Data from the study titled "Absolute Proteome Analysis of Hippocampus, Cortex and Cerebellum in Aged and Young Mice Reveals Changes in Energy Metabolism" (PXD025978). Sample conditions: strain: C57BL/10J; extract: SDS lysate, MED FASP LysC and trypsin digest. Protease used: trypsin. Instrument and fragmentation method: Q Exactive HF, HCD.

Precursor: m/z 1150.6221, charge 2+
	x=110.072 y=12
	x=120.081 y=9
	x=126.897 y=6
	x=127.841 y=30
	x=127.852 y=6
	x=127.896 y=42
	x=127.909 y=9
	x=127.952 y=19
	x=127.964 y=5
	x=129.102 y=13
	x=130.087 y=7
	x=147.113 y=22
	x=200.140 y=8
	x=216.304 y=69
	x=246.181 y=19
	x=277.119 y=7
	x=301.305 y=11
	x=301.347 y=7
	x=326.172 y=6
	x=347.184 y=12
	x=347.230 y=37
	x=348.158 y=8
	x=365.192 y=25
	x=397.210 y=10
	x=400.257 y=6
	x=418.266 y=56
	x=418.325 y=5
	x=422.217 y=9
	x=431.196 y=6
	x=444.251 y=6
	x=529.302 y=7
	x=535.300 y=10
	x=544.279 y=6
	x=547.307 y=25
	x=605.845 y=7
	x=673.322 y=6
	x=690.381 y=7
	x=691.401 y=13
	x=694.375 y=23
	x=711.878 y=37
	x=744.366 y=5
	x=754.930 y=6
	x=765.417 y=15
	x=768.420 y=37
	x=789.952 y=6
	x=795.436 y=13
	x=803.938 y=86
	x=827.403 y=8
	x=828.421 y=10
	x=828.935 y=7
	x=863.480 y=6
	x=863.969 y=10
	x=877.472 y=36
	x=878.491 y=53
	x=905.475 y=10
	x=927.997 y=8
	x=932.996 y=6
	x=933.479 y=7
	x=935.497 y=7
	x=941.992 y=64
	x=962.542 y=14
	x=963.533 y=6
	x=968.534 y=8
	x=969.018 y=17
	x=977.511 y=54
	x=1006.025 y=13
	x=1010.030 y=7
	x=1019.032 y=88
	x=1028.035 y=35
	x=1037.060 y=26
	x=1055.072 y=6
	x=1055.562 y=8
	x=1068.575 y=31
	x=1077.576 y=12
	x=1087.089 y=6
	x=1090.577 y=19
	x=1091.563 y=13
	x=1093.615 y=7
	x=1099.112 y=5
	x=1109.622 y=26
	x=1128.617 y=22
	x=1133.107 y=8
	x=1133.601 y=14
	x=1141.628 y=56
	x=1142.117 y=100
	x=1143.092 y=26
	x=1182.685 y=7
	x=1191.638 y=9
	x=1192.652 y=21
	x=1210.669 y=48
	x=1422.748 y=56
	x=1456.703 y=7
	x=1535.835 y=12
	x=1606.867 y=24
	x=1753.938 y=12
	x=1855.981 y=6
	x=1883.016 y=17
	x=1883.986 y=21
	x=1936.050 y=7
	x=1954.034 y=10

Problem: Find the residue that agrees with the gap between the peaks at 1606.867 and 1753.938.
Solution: Gap of 147.071 observed, consistent with residue mass 147.068 for phenylalanine (F).

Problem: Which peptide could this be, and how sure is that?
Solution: NIHGIRTGLFTPDLAFEATVK
Confidence in the match: almost certain

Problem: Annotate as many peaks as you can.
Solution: [(110.072, "H immonium"), (120.081, "F immonium"), (129.102, "y1-H2O"), (130.087, "y1-NH3"), (147.113, "y1"), (200.140, "a2"), (246.181, "y2"), (277.119, "internal-FE"), (326.172, "internal-PDL"), (347.184, "b3-H2O"), (347.230, "y3"), (348.158, "internal-AFE"), (365.192, "b3"), (397.210, "internal-PDLA"), (400.257, "y4-H2O"), (418.266, "y4"), (422.217, "b4"), (529.302, "y5-H2O"), (535.300, "b5"), (544.279, "internal-PDLAF"), (547.307, "y5"), (605.845, "b11++"), (673.322, "internal-PDLAFE"), (691.401, "b6"), (694.375, "y6"), (711.878, "b13++"), (765.417, "y7"), (768.420, "b14++"), (803.938, "b15++"), (877.472, "b16++"), (878.491, "y8"), (932.996, "b17-H2O++"), (933.479, "b17-NH3++"), (941.992, "b17++"), (962.542, "b9"), (968.534, "y18++"), (977.511, "b18++"), (1019.032, "b19-H2O++"), (1028.035, "b19++"), (1037.060, "y19++"), (1068.575, "b20-H2O++"), (1077.576, "b20++"), (1090.577, "y10"), (1109.622, "b10"), (1141.628, "precursor-H2O++"), (1142.117, "precursor-NH3++"), (1191.638, "y11"), (1192.652, "b11-H2O"), (1210.669, "b11"), (1422.748, "b13"), (1535.835, "b14"), (1606.867, "b15"), (1753.938, "b16"), (1936.050, "y18"), (1954.034, "b18")]